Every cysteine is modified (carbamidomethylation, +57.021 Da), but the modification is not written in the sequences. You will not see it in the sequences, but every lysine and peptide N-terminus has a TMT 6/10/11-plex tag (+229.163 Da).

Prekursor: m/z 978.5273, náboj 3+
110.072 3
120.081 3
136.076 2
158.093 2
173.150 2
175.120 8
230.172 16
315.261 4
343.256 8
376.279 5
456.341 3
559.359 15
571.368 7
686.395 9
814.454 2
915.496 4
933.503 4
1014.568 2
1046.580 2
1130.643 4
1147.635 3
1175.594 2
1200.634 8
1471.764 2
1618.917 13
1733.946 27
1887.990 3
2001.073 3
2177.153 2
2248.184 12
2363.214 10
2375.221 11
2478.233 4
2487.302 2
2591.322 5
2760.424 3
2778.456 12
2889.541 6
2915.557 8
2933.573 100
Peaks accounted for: p 2933.573, y16 1733.946, tag ion 230.172, y5 559.359, y15 1618.917, y22 2248.184, b21 2375.221, y23 2363.214, b4 686.395, y1 175.120, b1 343.256, b10 1200.634, b3 571.368, y25 2591.322, a1 315.261, y9 933.503, b7 915.496, y24 2478.233, b16 1887.990, b2 456.341, b17 2001.073, y11 1147.635, b12 1471.764, y1-NH3 158.093, b6 814.454, y21 2177.153, y10 1046.580, b8 1014.568
Peptide call: LLDDAGTVADDRTLTTITASDLLASR
Match probability: 0.99
Competing matches: none close
Mods: only the fixed ones | Elemental formula: C121[13C]4H214N33[15N]O46 | Calculated monoisotopic mass: 2932.5556 Da | Mass error: +1.5 ppm | Share of listed intensity explained: 85% | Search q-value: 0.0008 | From protein: Protein CbxX, plasmid (cbxXP, Q04540) | Order taken from the database: A9-D10, T13-T15, T18-D21, L22-S25

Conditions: The sample is from Cupriavidus necator H16. The proteins were cleaved with trypsin. Tandem mass spectra were obtained on Q Exactive. Peaks come from MaxQuant's processed lists, in which most multiply charged fragments are given as 1+.